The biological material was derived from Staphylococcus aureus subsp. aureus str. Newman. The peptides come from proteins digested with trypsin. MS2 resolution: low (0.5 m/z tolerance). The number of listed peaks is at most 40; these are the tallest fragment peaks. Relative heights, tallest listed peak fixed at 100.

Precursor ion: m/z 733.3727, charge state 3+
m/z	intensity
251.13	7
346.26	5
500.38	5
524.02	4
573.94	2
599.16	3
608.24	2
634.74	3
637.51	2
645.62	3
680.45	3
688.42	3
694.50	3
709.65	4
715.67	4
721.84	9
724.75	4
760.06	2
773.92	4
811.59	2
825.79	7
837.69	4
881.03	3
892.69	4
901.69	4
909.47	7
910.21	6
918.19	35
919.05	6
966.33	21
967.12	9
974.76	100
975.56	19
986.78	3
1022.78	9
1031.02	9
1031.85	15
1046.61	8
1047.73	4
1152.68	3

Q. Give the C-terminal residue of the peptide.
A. Lysine, i.e. K.

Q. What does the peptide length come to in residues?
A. 18 residues in total.

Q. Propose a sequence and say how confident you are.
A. HLLGQMMNQVHQQQQELK[Label:13C(6)15N(2)], secure

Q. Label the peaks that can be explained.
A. 909.47 [y7+], 1046.61 [y8+], 637.51 [y10++], 694.50 [y11++], 760.06 [y12++], 918.19 [y15++], 974.76 [y16++], 1031.02 [y17++], 680.45 [b6+], 1152.68 [b10+], 901.69 [b15++], 966.33 [b16++], 1022.78 [b17++], 346.26 [b3-H2O+], 1047.73 [y8+ iso1]